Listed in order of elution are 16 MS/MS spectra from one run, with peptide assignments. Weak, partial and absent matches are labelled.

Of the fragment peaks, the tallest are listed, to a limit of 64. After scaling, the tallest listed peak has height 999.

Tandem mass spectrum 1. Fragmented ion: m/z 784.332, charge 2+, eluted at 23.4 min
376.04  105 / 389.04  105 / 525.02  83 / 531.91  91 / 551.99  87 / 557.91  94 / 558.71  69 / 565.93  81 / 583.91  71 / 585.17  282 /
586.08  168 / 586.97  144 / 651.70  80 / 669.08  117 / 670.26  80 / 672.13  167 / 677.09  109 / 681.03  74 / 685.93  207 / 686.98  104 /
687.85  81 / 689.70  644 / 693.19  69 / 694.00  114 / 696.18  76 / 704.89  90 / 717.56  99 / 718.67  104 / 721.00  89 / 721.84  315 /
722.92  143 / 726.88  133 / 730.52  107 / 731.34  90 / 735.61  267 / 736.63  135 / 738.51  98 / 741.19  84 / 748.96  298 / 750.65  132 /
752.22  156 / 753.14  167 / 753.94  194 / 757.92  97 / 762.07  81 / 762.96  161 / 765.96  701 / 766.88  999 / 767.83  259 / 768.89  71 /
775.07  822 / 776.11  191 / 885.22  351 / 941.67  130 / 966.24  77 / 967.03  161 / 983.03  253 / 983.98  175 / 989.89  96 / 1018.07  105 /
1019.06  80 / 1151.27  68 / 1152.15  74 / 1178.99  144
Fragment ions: precursor-H2O++ 775.07 | y14++ 689.70 | y5 585.17 | b10 983.03 | b10 isotope 983.98 | y6 672.13 | b8-H2O 762.96 | b7 694.00 | y3 389.04 | b3 376.04 | y10 1018.07 | b5-H2O 531.91 | y10 isotope 1019.06 | a12 1151.27
Best hit: (+42.01)-M(+15.99)EGSSGSSDSPVNQK
Match confidence: near certain
Other possibilities: n/a

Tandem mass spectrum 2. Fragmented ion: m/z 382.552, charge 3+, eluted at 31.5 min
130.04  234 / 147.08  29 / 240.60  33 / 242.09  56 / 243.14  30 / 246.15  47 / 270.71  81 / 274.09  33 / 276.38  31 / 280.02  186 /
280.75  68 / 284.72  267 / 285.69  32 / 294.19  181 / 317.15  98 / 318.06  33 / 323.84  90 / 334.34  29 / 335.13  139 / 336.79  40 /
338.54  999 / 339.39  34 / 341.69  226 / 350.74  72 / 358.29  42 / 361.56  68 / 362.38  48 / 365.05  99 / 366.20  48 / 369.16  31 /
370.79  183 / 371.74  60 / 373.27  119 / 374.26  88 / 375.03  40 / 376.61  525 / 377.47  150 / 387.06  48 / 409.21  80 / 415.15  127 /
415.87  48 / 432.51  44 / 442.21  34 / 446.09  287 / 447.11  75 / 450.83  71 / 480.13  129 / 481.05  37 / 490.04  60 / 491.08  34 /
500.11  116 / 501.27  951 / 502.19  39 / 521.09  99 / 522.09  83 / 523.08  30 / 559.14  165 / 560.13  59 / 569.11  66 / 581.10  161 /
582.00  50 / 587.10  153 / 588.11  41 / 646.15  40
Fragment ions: precursor-H2O+++ 376.61 | y4 446.09 | b6-H2O++ 341.69 | y5++ 280.02 | b5++ 294.19 | y5 559.14 | b5 587.10 | b7++ 415.15 | b4 or b9++ 500.11 | y3 317.15 | y6++ 323.84 | y4 isotope 447.11 | y5 isotope 560.13 | b3 387.06 | y2 246.15 | b5 isotope 588.11 | y6 646.15 | y1 147.08
Best hit: KEELSLEAVK
Match confidence: near certain
Other possibilities: n/a

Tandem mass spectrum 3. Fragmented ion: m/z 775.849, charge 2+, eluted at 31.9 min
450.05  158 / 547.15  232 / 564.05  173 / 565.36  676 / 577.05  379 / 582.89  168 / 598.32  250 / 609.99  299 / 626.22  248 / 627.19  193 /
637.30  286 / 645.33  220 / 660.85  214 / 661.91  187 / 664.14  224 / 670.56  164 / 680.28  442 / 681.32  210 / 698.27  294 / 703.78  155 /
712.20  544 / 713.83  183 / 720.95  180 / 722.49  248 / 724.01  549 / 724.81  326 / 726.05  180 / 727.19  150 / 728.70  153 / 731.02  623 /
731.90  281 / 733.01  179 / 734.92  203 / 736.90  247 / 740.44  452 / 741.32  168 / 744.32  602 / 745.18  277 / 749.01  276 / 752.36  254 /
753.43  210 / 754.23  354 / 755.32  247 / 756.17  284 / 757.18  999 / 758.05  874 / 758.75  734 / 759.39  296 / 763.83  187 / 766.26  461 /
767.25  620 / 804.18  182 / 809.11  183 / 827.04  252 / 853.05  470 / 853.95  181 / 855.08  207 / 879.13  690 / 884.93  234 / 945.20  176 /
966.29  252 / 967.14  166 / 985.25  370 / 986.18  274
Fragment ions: y7 724.01 | y8 853.05 | b6-H2O 680.28 | y7 isotope 724.81 | y5 609.99 | b6 698.27 | y9 966.29 | y8 isotope 853.95 | y9 isotope 967.14
Best hit: EKVEVIEGGDAM(+15.99)EE
Match confidence: very likely
Other possibilities: n/a

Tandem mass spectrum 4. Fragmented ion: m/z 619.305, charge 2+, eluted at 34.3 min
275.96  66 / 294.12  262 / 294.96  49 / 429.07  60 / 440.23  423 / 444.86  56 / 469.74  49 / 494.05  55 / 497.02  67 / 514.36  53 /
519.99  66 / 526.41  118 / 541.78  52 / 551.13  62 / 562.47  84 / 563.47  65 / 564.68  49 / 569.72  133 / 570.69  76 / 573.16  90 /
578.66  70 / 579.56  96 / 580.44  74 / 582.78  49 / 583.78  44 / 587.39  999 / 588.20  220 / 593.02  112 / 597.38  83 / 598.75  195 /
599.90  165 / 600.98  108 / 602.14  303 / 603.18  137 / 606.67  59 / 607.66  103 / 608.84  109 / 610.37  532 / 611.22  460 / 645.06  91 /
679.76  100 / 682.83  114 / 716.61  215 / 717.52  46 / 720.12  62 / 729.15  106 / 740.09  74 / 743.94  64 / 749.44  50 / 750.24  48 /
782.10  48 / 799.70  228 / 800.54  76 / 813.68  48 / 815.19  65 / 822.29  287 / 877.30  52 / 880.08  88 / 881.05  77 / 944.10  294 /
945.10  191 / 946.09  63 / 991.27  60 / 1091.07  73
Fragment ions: precursor-H2O++ 610.37 | b8 944.10 | y2 294.12 | b8 isotope 945.10 | y5 593.02 | b5 645.06 | y6 740.09 | b9 1091.07 | y2-H2O 275.96 | b7 815.19 | b6 743.94 | y8 991.27 | y4 494.05 | y7 877.30
Best hit: M(+15.99)VNHFVAEFK
Match confidence: near certain
Other possibilities: n/a

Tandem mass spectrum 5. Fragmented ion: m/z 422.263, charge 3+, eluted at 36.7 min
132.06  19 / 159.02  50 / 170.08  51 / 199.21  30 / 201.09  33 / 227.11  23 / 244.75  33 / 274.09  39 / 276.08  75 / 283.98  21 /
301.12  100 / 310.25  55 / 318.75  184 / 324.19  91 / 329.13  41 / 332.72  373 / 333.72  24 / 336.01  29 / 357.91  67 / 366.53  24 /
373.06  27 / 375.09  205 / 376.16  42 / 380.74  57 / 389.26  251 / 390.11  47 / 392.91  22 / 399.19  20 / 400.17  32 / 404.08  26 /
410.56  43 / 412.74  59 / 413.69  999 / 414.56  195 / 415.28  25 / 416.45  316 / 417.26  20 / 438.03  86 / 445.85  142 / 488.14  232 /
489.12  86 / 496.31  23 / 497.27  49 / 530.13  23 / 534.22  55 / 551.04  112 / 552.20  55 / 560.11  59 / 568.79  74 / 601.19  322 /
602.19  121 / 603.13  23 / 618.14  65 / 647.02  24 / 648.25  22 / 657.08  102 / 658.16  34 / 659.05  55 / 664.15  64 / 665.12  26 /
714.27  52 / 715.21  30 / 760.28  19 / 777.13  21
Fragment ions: b6++ 332.72 | y5 601.19 | precursor-H2O+++ 416.45 | b7++ 389.26 | y4 488.14 | y3 375.09 | b8++ 445.85 | y5 isotope 602.19 | b5 551.04 | y5++ or b3 301.12 | b4 438.03 | y4 isotope 489.12 | y10++ 568.79 | b6 664.15 | b5 isotope 552.20 | y6 714.27 | y3 isotope 376.16 | y2 274.09 | y6 isotope 715.21 | b6 isotope 665.12
Best hit: KGDHLILITVR
Match confidence: near certain
Other possibilities: n/a

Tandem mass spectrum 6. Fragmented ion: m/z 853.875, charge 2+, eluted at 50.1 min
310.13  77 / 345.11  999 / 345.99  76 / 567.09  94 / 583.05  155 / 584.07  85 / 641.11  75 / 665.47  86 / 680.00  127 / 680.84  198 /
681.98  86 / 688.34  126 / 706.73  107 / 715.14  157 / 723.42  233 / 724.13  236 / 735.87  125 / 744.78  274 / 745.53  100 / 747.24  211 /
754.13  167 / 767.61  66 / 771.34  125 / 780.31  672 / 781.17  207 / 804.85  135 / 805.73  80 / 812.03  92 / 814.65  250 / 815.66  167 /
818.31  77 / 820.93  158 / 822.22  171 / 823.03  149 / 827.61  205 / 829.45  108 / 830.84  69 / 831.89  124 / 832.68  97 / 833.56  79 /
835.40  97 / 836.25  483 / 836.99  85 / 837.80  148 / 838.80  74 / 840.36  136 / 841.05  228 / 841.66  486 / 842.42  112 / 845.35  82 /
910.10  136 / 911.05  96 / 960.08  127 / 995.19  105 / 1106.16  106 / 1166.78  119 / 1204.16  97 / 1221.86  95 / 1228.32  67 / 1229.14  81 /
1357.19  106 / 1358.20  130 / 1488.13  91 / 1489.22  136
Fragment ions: b13++ 780.31 | b12++ 744.78 | b6 754.13 | y7 837.80 | b11 1357.19 | b5 641.11 | y7 isotope 838.80 | b10 1228.32
Best hit: IRIEEIDDDEEMAE
Match confidence: near certain
Other possibilities: n/a

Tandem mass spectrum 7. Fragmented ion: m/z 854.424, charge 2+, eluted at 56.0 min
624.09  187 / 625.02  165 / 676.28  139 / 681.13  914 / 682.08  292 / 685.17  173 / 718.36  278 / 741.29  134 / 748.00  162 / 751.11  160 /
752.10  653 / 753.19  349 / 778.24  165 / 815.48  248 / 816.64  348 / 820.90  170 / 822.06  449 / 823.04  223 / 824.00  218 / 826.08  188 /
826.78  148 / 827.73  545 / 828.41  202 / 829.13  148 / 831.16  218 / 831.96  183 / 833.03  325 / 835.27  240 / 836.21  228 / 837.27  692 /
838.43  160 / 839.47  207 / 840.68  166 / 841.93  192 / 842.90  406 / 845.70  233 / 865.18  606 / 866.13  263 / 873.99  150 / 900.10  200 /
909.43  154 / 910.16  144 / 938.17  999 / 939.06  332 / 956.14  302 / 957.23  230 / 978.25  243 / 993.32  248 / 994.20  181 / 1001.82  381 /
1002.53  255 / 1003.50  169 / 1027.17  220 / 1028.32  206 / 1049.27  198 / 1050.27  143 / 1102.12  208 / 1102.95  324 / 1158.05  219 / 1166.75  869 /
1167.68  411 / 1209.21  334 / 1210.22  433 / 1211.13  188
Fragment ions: y7 681.13 | y8 752.10 | y9 865.18 | y8 isotope 753.19 | y12 1209.21 | b9 956.14 | y7 isotope 682.08 | y9 isotope 866.13 | y10 978.25 | b9 isotope 957.23 | y11 1049.27 | y6 624.09 | y11 isotope 1050.27
Best hit: VGDQVC(+57.02)ALLAGGGYAEK
Match confidence: very likely
Other possibilities: n/a

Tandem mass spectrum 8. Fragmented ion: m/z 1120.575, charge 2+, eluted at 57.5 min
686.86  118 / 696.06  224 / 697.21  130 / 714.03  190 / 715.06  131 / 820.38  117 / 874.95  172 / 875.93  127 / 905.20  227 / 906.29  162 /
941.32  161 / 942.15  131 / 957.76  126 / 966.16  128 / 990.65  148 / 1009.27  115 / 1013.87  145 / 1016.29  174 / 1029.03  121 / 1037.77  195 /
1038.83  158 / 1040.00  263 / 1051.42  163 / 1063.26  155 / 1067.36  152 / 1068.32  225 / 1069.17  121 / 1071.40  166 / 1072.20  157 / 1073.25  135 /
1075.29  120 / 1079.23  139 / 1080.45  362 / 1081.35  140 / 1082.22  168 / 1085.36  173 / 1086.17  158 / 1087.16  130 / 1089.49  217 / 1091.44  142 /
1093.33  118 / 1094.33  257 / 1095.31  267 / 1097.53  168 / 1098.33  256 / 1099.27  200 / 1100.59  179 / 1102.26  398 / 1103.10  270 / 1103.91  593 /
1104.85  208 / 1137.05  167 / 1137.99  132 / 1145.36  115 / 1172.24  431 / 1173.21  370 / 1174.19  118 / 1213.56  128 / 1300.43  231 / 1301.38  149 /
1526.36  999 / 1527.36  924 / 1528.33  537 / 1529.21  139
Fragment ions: y14 1526.36 | y14 isotope 1527.36 | y11 1172.24 | y11 isotope 1173.21 | y12 1300.43 | y8 905.20 | b9 1068.32 | b6-H2O 696.06 | b6 714.03 | y8 isotope 906.29 | y17++ 941.32 | y12 isotope 1301.38 | b9 isotope 1069.17 | y10 1075.29 | y15++ 820.38
Best hit: EQTIEIPEQPAVTTDNVSIR
Match confidence: very likely
Other possibilities: n/a

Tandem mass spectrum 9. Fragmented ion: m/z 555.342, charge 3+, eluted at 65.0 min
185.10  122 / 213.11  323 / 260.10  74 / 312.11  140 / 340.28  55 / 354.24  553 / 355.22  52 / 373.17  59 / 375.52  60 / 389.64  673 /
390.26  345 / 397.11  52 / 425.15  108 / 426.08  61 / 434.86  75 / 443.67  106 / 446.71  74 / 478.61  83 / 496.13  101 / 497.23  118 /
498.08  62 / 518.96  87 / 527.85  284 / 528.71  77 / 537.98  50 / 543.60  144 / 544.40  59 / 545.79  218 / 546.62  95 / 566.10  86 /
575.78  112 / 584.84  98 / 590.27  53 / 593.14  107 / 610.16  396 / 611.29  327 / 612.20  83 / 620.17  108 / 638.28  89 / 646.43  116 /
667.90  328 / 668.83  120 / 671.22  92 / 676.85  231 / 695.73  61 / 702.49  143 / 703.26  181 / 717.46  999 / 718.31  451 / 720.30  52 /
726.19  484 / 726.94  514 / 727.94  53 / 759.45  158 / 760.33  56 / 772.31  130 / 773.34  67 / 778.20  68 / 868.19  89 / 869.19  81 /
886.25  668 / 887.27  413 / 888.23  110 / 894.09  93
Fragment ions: b8++ 389.64 | y8 886.25 | y14++ 726.19 | y8 isotope 887.27 | b6 610.16 | b2 213.11 | y10++ 527.85 | y13++ 676.85 | b14++ 703.26 | b15++ 759.45 | b3 312.11 | y7 772.31 | a2 185.10 | b10++ 497.23 | b13++ 646.43 | y11-H2O++ 575.78 | b4 425.15 | y12++ 620.17 | b6-NH3 593.14 | y8++ 443.67 | b5 496.13 | y11++ 584.84 | y6 671.22 | b9++ 446.71 | y2 260.10 | b8 778.20 | y7 isotope 773.34 | y3 373.17
Best hit: VLVIANPANTNALILK
Match confidence: near certain
Other possibilities: n/a

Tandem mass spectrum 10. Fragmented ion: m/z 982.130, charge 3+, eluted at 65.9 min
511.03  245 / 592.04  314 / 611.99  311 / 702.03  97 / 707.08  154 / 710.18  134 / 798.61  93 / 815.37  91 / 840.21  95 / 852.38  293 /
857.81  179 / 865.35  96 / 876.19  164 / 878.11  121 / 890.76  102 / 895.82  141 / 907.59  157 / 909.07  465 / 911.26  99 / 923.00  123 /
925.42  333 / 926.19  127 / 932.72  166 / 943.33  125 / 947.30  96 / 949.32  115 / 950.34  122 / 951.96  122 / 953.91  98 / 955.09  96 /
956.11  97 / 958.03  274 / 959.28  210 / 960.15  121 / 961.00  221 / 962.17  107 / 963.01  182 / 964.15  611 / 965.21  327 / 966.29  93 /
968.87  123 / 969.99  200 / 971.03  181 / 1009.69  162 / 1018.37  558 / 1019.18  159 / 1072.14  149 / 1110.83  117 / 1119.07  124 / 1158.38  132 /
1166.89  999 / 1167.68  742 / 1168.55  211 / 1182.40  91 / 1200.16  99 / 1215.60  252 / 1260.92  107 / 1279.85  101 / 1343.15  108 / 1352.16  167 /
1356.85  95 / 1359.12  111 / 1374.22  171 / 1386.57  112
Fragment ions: y23++ 1166.89 | y20++ 1018.37 | b8 909.07 | b5 611.99 | b4 511.03 | y19++ 969.99 | y25+++ 857.81 | y7 707.08
Best hit: (+42.01)-SEDHTPAEPPVAELANATLHDGGSTVMR
Match confidence: very likely
Other possibilities: n/a

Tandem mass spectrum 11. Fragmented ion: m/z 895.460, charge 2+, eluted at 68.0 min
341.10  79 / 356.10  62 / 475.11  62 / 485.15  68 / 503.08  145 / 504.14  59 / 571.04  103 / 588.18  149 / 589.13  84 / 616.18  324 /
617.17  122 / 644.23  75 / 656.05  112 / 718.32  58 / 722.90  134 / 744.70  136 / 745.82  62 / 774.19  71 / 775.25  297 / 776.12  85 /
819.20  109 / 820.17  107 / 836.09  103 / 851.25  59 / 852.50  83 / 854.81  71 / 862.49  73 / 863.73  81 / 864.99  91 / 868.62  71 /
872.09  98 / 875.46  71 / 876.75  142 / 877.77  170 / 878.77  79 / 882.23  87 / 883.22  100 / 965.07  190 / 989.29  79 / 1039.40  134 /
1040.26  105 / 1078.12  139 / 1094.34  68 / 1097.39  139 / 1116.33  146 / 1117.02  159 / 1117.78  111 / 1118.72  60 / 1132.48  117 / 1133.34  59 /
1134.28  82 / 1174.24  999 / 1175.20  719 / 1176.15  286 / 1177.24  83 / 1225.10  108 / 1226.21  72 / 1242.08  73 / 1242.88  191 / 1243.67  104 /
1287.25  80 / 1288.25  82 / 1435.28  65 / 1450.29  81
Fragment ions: y10 1174.24 | y10 isotope 1175.20 | b5 616.18 | a5 588.18 | b9-H2O 1116.33 | b4 503.08 | b5 isotope 617.17 | y6 656.05 | y7 819.20 | b9 1134.28 | y3 341.10 | y11++ 644.23 | y13++ 774.19 | b4-H2O 485.15 | b3 356.10 | a4 475.11 | b4 isotope 504.14
Best hit: LELFLPEEYPM(+15.99)APPK
Match confidence: near certain
Other possibilities: n/a

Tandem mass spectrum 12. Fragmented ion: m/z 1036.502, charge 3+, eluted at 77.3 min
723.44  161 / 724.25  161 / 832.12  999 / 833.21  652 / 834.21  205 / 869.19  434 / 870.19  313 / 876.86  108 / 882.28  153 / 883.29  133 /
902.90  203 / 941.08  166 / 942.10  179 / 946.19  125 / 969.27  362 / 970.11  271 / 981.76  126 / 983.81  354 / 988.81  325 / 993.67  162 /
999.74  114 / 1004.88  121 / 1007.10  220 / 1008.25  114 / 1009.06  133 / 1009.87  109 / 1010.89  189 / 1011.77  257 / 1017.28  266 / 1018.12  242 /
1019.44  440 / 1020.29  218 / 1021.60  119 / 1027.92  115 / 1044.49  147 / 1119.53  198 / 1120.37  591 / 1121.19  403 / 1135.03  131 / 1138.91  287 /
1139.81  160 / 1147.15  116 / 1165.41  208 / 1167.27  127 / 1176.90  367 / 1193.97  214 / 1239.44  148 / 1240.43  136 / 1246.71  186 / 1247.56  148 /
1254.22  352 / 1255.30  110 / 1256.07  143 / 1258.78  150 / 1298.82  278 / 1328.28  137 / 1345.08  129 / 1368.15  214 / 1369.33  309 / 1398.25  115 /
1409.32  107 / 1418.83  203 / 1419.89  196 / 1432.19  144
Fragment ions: y7 832.12 | y7 isotope 833.21 | y19++ 1120.37 | b8 869.19 | y20++ 1176.90 | b24++ 1369.33 | y15++ 882.28 | y9 1044.49
Best hit: LEEGDLVIC(+57.02)PAM(+15.99)PVAEYC(+57.02)VLPSNYVPR
Match confidence: very likely
Other possibilities: n/a

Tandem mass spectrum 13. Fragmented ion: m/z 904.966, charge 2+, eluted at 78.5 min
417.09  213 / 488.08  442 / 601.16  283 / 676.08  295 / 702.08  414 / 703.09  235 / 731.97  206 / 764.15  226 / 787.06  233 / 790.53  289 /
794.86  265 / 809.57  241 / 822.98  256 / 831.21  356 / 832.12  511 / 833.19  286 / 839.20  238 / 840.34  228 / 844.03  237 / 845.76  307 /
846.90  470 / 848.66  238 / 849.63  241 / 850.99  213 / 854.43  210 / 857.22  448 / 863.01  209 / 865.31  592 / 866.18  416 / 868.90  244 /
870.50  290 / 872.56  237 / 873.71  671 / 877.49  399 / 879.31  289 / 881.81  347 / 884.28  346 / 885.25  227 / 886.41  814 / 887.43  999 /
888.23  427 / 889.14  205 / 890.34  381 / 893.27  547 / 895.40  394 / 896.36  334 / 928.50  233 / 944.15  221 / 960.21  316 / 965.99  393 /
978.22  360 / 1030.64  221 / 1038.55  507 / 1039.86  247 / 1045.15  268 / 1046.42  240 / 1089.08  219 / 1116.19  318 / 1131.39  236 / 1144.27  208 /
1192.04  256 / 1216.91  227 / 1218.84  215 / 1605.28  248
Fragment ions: b8 865.31 | y5 488.08 | b8 isotope 866.18 | y7 702.08 | b9 978.22 | y8 831.21 | y11 1116.19 | b9-H2O 960.21 | y6 601.16 | y10 1045.15 | y7 isotope 703.09 | b7 764.15 | y9 944.15 | y4 417.09 | y16++ 854.43
Best hit: TDAIYEATLETIANVGK
Match confidence: near certain
Other possibilities: n/a

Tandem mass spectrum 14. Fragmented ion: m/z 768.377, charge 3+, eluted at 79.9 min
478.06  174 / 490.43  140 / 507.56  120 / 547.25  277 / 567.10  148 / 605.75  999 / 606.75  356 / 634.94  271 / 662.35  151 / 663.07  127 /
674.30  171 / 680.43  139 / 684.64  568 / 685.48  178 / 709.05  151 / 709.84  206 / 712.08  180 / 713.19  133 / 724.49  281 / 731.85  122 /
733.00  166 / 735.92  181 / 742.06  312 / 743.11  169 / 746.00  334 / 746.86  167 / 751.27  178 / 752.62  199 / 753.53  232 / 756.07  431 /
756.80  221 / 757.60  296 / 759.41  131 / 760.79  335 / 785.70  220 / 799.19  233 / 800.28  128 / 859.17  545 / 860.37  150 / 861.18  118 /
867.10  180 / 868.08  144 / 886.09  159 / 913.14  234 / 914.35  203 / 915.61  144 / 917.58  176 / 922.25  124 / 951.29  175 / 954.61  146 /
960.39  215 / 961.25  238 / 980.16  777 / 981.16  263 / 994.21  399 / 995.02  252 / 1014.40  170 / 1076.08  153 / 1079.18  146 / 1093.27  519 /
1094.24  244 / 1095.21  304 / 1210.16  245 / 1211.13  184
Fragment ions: y12++ 605.75 | b8 980.16 | b9 1093.27 | y20++ 1095.21 | b8 isotope 981.16 | b9 isotope 1094.24 | b17++ or y17-H2O++ 913.14 | y7 799.19 | b14++ 752.62 | b7 867.10 | y6 712.08 | y4 478.06 | y10 1014.40 | y8 886.09 | b13++ 709.05 | y13++ 662.35 | y7 isotope 800.28 | y17++ 922.25 | y10++ 507.56
Best hit: LAM(+15.99)QEFMILPVGASSFSEAMK
Match confidence: toss-up
Other possibilities: LAMQEFM(+15.99)ILPVGASSFSEAMK (toss-up)

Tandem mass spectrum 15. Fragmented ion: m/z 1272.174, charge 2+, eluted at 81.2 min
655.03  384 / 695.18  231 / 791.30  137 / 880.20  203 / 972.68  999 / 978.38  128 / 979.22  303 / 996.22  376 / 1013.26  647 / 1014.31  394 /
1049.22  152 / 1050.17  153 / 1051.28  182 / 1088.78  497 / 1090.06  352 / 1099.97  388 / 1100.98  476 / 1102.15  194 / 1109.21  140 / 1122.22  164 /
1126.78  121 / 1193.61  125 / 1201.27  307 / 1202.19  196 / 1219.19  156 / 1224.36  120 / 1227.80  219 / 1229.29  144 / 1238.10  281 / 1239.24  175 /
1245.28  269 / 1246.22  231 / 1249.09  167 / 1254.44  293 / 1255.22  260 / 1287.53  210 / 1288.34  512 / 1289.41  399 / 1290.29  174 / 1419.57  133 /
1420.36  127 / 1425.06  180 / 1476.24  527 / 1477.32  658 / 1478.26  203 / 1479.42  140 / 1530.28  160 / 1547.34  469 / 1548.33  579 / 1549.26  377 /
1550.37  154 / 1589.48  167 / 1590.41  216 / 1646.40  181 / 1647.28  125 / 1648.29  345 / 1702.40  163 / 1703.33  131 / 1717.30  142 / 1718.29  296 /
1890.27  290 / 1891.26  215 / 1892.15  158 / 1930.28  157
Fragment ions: y9 1013.26 | y12 1288.34 | y15 1547.34 | y12 isotope 1289.41 | y9 isotope 1014.31 | b10 996.22 | y11 1201.27 | b10-NH3 979.22 | b7-H2O 695.18 | b9-NH3 880.20 | y11 isotope 1202.19 | y16 1646.40 | b11-NH3 1050.17 | b11-H2O 1049.22 | y13 1419.57 | b10-H2O 978.38 | y16 isotope 1647.28
Best hit: SINNANVLAVAGMSTSPETAIEILK
Match confidence: very likely
Other possibilities: n/a

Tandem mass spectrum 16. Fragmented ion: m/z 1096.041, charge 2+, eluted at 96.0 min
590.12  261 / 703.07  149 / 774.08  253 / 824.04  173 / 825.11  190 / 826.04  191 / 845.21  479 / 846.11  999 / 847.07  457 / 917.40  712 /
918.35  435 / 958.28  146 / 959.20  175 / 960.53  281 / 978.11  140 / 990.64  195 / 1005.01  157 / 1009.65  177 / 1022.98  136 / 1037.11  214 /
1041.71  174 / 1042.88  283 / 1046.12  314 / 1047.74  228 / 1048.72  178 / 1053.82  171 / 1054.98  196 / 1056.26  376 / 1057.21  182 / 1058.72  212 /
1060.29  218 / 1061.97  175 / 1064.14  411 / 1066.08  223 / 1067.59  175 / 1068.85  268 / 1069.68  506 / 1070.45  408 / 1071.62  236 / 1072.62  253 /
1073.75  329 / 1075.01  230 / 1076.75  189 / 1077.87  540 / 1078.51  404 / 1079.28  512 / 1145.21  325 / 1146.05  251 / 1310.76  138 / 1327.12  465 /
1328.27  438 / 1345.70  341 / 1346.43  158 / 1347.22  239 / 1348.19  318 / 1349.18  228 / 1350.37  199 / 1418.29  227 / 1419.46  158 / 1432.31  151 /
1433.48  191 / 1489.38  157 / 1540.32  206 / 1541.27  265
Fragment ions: y8 846.11 | y17++ 917.40 | y8 isotope 847.07 | b9-H2O 1056.26 | b10 1145.21 | y10 1046.12 | b10 isotope 1146.05 | y14 1540.32 | y9 959.20 | b13 1432.31
Best hit: (-17.03)-QVFPPVFEFASISSQNADPK
Match confidence: very likely
Other possibilities: n/a

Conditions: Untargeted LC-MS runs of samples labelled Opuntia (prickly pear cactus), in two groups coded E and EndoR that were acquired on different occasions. Proteins were cut into peptides with trypsin. The method of fragmentation was CID. Fragment tolerance: 0.5 m/z.